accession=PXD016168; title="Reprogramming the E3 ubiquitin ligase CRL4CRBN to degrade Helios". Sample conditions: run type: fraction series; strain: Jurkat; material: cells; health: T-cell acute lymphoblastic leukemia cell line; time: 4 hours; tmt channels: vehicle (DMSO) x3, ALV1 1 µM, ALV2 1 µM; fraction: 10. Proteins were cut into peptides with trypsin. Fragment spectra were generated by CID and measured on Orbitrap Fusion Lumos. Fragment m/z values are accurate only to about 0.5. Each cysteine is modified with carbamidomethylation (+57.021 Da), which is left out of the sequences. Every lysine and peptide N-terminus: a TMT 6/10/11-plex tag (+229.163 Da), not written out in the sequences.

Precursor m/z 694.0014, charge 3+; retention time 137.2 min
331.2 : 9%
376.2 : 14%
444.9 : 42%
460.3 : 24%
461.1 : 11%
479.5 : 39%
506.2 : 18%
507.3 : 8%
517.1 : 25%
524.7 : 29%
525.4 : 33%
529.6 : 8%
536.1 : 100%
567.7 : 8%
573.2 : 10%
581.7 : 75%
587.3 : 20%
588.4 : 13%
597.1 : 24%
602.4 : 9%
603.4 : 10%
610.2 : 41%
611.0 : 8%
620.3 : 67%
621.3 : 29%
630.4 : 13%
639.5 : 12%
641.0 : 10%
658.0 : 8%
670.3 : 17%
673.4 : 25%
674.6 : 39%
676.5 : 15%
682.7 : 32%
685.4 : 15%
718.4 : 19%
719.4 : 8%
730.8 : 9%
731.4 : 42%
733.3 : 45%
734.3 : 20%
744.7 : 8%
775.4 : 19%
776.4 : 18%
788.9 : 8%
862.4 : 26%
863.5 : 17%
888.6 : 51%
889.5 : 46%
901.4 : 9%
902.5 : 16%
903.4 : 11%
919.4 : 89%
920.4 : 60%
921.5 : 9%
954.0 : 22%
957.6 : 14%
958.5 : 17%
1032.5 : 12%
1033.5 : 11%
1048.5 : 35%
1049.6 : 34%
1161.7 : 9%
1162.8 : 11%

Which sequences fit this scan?
EEVMGLCIGELNDDTR
Estimated probability: 99%

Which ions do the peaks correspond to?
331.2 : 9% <a1>
376.2 : 14% <none>
444.9 : 42% <none>
460.3 : 24% <a2 or y8++>
461.1 : 11% <none>
479.5 : 39% <none>
506.2 : 18% <y4>
507.3 : 8% <y4 isotope>
517.1 : 25% <y9++>
524.7 : 29% <none>
525.4 : 33% <none>
529.6 : 8% <none>
536.1 : 100% <none>
567.7 : 8% <none>
573.2 : 10% <none>
581.7 : 75% <b8++>
587.3 : 20% <b3>
588.4 : 13% <none>
597.1 : 24% <y10++>
602.4 : 9% <none>
603.4 : 10% <none>
610.2 : 41% <b9++>
611.0 : 8% <none>
620.3 : 67% <y5>
621.3 : 29% <y5 isotope>
630.4 : 13% <none>
639.5 : 12% <none>
641.0 : 10% <none>
658.0 : 8% <none>
670.3 : 17% <none>
673.4 : 25% <none>
674.6 : 39% <b10++>
676.5 : 15% <none>
682.7 : 32% <none>
685.4 : 15% <none>
718.4 : 19% <b4>
719.4 : 8% <b4 isotope>
730.8 : 9% <none>
731.4 : 42% <none>
733.3 : 45% <y6>
734.3 : 20% <y6 isotope>
744.7 : 8% <none>
775.4 : 19% <b5>
776.4 : 18% <none>
788.9 : 8% <none>
862.4 : 26% <y7>
863.5 : 17% <y7 isotope>
888.6 : 51% <b6>
889.5 : 46% <none>
901.4 : 9% <y8-H2O>
902.5 : 16% <none>
903.4 : 11% <none>
919.4 : 89% <y8>
920.4 : 60% <y8 isotope>
921.5 : 9% <none>
954.0 : 22% <none>
957.6 : 14% <none>
958.5 : 17% <none>
1032.5 : 12% <y9>
1033.5 : 11% <none>
1048.5 : 35% <b7>
1049.6 : 34% <none>
1161.7 : 9% <b8>
1162.8 : 11% <none>

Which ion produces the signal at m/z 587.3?
m/z: 587.3 | Ion: b3 | Description: the first 3 residues (EEV), charge 1+

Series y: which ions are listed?
y4, y5, y6, y7, y8, y9 and y10.

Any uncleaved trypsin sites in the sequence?
Zero missed sites.

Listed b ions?
b3, b4, b5, b6, b7, b8, b9 and b10.